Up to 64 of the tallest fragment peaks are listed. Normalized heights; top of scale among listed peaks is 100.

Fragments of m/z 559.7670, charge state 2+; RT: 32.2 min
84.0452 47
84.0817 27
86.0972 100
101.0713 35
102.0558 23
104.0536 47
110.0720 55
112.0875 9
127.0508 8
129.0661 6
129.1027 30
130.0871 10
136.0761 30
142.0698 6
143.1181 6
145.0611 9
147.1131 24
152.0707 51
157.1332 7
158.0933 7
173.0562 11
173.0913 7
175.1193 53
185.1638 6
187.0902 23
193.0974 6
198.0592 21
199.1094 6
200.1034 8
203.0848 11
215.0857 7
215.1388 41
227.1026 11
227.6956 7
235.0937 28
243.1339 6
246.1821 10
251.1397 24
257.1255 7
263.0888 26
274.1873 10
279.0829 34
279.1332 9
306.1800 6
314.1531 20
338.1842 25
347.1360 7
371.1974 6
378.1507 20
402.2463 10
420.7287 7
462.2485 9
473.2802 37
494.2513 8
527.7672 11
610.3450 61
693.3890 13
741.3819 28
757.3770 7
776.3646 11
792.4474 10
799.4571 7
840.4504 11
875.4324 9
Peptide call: MM(+15.99)VMHAINR
Est. probability: 55%
Other possibilities: M(+15.99)MVMHAINR (45%)
These differ only in where the modification sits.
Source protein: Elongation factor G (fusA, A1B023) | Protein positions: 371-379
Identified fragments for the first candidate: 86.10: immonium L/I; 104.05: immonium M; 110.07: immonium H; 112.09: immonium R-NH3; 158.09: y1-NH3; 175.12: y1; 215.09: b2-CH4SO; 279.08: b2; 314.15: b3-CH4SO; 371.20: y6++; 378.15: b3; 402.25: y3; 420.73: y7++; 462.25: y8-CH4SO++; 473.28: y4; 494.25: y8++; 527.77: precursor-CH4SO++; 610.35: y5; 741.38: y6; 840.45: y7

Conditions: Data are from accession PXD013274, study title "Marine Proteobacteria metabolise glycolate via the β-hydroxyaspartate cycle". Sample organism: Paracoccus denitrificans PD1222. Protease used: trypsin. Measured on Q Exactive.